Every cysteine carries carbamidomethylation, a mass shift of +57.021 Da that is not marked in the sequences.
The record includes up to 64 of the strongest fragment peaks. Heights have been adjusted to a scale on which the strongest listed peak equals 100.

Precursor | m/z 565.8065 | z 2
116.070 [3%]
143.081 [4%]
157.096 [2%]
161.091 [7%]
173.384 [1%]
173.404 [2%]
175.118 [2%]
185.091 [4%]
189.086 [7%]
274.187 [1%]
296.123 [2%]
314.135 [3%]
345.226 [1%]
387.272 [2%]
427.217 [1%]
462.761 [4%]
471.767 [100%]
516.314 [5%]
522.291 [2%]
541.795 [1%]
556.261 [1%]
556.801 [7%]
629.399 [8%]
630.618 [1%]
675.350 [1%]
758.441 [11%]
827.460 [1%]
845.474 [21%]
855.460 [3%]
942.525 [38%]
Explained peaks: [(157.096, "int(PS-CO)"), (161.091, "a2"), (175.118, "y1"), (185.091, "int(PS)"), (189.086, "b2"), (274.187, "y2"), (296.123, "int(PSE-H2O)"), (314.135, "int(PSE)"), (387.272, "y3"), (427.217, "int(PSEL)"), (462.761, "y8-H2O++"), (471.767, "y8++"), (516.314, "y4"), (522.291, "y9++"), (556.261, "int(PSELE)"), (556.801, "precursor-H2O++"), (629.399, "y5"), (758.441, "y6"), (827.460, "y7-H2O"), (845.474, "y7"), (942.525, "y8")]
Candidate: STPSELELVR (0.99)
Modifications: none; Elemental formula: C48H83N13O18; Calculated mass: 1129.5979 Da; Precursor mass error: +0.5 ppm; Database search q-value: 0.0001; Protein match: Uncharacterized protein (FEAC_21580, A0A0D8FUY4); Position in protein: 2-11; Precursor neutral mass: 1129.598 Da; Residues whose order the peaks leave open: none

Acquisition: Sample origin: Ferrimicrobium acidiphilum DSM 19497. Sample details: run type: fraction series; strain: DSM 19497; material: cells; fraction: basic reverse phase fraction 05. Peptides were generated by digestion with trypsin. Instrument: Orbitrap Fusion; fragmentation: HCD.